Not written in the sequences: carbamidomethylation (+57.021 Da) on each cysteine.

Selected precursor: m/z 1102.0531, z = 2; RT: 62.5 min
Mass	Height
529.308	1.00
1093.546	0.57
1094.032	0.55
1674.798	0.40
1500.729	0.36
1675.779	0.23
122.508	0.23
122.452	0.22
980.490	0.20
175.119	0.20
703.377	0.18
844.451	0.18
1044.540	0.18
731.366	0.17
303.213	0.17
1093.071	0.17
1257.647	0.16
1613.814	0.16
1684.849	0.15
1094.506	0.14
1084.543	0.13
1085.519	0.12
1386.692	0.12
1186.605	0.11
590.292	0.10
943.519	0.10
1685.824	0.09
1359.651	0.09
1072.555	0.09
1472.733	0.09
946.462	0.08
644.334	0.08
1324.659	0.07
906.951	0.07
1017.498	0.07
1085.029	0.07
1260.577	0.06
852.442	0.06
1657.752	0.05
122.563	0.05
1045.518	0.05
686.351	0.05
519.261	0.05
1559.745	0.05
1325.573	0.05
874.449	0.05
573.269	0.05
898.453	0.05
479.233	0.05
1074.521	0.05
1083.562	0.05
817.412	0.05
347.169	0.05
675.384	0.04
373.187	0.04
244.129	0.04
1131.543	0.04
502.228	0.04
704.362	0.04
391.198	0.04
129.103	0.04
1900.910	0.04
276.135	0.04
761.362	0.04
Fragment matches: 175.119: y(1) +R, 303.213: y(2) +K, 529.308: y(4) +PE, 644.334: y(5) +D, 731.366: y(6) +S, 844.451: y(7) +L, 943.519: y(8) +V, 1072.555: y(9) +E, 1186.605: y(10) +N, 1257.647: y(11) +A, 1386.692: y(12) +E, 1500.729: y(13) +N, 1613.814: y(14) +I, 1684.849: y(15) +A, 906.951: y(16)^2 +Q, 980.490: y(17)^2 +F, 1044.540: y(18)^2 +K, 244.129: b(2) +DK, 391.198: b(3) +F, 519.261: b(4) +Q, 590.292: b(5) +A, 703.377: b(6) +I, 817.412: b(7) +N, 946.462: b(8) +E, 1017.498: b(9) +A, 1131.543: b(10) +N, 1260.577: b(11) +E, 1359.651: b(12) +V, 1472.733: b(13) +L, 1674.798: b(15) +SD, 898.453: y(16)-NH3^2, 373.187: b(3)-H2O, 502.228: b(4)-NH3, 573.269: b(5)-NH3, 686.351: b(6)-NH3, 1657.752: b(15)-NH3, 675.384: a(6), 1093.546: prec-NH3^2, 276.135: internal FQ, 347.169: internal FQA
Candidate peptides:
1) DKFQAINEANEVLSDPEKR: secure
Modified residues: none
Mass error: -0.0 ppm
Intensity explained: 69%
Bond coverage: 17 of 18

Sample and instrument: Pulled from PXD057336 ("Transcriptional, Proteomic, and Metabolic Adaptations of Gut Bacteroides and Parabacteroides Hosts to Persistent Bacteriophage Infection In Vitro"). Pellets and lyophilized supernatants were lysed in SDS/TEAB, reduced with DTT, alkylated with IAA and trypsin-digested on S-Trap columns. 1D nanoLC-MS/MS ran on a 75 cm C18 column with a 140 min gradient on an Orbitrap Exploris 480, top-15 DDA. Proteolysis was carried out with trypsin. The spectra come from Orbitrap Exploris 480, and fragmentation was by HCD.